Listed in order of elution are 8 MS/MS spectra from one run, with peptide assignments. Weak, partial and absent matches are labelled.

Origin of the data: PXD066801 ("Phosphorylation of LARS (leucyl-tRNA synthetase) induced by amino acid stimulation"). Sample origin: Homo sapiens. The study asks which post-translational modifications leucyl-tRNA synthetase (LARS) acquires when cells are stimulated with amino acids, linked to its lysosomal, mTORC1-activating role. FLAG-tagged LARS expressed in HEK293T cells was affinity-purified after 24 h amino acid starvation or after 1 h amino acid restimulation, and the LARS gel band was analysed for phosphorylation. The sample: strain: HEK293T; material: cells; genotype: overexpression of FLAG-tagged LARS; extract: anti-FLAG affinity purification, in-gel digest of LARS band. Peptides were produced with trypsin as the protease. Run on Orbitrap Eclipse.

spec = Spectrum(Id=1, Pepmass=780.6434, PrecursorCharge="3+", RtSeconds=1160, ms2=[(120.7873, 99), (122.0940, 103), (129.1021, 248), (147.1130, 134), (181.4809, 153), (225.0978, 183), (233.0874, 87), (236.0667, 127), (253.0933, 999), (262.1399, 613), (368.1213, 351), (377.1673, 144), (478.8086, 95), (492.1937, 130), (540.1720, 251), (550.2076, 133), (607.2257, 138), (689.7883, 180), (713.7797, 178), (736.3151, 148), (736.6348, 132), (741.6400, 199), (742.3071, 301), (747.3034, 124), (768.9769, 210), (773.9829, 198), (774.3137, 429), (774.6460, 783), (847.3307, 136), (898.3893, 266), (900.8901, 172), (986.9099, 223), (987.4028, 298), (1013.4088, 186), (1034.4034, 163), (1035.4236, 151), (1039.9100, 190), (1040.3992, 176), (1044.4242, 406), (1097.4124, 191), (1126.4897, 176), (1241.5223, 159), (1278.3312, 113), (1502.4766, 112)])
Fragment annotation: -
Sequence: no reliable match
Measured neutral mass: 2338.908 Da

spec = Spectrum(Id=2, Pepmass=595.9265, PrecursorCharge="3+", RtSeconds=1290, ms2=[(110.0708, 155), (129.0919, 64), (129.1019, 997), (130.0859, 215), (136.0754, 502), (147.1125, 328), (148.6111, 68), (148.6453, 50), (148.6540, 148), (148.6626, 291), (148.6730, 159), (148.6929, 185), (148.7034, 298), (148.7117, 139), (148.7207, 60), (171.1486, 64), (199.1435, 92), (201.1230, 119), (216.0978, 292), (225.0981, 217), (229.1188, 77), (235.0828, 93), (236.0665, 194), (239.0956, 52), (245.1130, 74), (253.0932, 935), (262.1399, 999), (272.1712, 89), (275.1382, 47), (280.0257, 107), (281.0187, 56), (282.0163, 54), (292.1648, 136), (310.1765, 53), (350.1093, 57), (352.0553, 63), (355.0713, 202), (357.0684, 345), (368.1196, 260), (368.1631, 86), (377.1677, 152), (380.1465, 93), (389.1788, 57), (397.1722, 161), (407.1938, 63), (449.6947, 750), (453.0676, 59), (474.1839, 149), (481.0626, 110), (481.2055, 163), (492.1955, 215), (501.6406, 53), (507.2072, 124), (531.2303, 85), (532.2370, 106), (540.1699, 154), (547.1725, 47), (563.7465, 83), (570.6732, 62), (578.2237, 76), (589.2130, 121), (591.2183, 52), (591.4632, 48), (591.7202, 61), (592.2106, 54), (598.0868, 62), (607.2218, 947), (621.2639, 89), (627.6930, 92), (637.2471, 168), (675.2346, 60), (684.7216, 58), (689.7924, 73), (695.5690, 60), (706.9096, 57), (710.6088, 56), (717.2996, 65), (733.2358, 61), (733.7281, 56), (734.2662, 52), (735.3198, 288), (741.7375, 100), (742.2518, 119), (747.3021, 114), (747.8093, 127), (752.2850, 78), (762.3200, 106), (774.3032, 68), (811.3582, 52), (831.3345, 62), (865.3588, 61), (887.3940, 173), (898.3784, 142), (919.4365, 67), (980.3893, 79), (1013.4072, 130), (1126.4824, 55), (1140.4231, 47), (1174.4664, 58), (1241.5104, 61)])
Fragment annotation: -
Sequence: no peptide assigned
Measured neutral mass: 1784.758 Da

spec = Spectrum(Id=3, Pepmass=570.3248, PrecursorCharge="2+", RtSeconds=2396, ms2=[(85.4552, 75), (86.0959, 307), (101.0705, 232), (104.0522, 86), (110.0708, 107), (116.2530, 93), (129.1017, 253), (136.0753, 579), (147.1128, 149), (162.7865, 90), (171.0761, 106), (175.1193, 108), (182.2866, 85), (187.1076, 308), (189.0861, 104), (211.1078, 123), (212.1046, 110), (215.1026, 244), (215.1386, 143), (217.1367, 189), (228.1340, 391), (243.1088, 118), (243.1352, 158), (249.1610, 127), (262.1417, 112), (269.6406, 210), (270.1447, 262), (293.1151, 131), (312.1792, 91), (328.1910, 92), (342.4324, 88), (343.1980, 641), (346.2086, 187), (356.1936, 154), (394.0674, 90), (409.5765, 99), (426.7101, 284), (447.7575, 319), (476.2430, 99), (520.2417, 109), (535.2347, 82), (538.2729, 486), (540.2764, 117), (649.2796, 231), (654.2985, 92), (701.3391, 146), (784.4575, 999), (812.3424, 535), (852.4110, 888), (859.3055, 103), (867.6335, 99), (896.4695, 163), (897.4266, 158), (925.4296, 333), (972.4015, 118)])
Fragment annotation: imm L/I (86.0959) | imm Q (101.0705) | y1-H2O (129.1017) | y1 (147.1128) | b2-NH3 (211.1078) | b2 (228.1340) | y3 (346.2086) | b3 (356.1936) | y8-H2O^2 (447.7575) | y7 (784.4575)
Sequence: LNQPELVAQK (prob. 40%)
Measured neutral mass: 1138.635 Da

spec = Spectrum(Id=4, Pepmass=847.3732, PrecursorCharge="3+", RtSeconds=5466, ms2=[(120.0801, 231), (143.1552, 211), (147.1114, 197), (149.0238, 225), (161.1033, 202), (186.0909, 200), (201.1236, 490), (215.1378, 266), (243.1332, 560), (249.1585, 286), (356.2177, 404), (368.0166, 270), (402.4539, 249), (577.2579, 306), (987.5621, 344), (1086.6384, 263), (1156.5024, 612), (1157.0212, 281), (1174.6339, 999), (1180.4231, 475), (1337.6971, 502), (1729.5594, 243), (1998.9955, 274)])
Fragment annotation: -
Sequence: unassigned
Measured neutral mass: 2539.098 Da

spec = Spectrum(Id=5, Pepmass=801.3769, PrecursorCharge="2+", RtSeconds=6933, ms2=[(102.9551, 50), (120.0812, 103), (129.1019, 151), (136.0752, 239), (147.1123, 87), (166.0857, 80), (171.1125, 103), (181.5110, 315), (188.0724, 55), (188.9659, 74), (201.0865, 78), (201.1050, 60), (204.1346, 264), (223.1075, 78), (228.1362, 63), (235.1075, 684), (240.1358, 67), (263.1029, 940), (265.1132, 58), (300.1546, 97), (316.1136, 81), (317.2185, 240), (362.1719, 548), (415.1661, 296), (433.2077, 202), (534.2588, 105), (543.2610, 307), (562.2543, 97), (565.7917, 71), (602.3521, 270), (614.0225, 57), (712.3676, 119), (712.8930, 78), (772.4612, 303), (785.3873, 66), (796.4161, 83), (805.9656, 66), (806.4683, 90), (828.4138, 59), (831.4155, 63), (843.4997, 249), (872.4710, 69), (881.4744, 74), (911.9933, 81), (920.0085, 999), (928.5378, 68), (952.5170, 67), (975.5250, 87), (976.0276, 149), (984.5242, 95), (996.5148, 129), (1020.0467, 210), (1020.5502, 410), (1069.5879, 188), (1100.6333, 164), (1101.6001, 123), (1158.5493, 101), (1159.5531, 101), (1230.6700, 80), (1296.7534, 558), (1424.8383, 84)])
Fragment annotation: -
Sequence: no reliable match
Measured neutral mass: 1600.739 Da

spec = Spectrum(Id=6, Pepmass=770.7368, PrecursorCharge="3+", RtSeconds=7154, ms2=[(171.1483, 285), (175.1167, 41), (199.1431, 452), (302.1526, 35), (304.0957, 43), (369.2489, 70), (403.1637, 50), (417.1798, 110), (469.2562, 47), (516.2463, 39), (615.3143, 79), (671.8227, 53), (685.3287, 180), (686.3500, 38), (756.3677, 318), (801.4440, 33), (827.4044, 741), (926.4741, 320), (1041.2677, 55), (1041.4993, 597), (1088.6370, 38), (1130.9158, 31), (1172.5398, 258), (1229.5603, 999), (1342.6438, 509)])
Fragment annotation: -
Sequence: no peptide assigned
Measured neutral mass: 2309.189 Da
Some peaks fit a peptide that may have been co-isolated: VVIGMDVAASEFFR (2+, m/z 770.90): b2 (199.1431) | b4 (369.2489) | y3 (469.2562) | b6 (615.3143) | y5 (685.3287) | y6 (756.3677) | y7 (827.4044) | y8 (926.4741) | y9 (1041.4993) | y10 (1172.5398) | y11 (1229.5603) | y12 (1342.6438)

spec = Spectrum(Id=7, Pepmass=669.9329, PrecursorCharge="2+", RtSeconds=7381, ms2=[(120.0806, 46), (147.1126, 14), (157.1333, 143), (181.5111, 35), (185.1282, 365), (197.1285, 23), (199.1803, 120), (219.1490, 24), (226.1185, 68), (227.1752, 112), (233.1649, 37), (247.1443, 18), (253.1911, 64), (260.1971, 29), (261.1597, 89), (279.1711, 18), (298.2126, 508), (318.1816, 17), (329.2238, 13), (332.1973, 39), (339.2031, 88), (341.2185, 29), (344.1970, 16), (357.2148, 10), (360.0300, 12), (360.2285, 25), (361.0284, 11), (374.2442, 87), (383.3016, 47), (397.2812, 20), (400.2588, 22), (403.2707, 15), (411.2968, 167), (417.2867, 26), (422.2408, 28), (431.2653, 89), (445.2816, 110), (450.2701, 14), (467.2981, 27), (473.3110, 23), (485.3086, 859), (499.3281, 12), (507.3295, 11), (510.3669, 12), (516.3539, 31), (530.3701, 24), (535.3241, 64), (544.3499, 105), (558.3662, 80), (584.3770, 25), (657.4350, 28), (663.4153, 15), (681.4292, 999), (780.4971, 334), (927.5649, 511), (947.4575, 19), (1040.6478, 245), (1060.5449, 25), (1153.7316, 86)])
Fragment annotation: y1 (147.1126) | a2 (199.1803) | b2 (227.1752) | y2 (260.1971) | b3 (298.2126) | y7^2 (400.2588) | y4 (473.3110) | y5 (544.3499)
Sequence: LLAELVRARGLK (prob. 55%)
Measured neutral mass: 1337.851 Da

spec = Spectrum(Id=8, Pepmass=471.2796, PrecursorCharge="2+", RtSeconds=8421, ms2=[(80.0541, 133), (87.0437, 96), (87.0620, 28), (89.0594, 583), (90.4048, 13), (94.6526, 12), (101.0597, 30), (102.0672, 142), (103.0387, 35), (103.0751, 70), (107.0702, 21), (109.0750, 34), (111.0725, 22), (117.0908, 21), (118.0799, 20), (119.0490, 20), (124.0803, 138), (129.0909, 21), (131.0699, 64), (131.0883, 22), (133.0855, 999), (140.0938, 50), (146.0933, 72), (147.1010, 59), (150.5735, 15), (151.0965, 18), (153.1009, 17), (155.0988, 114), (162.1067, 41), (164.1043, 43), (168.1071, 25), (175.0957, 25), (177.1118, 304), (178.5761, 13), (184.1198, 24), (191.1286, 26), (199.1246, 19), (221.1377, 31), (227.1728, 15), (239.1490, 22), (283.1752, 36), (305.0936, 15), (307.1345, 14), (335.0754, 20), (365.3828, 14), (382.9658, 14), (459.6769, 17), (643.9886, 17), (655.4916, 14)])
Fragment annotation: -
Sequence: none found
Measured neutral mass: 940.545 Da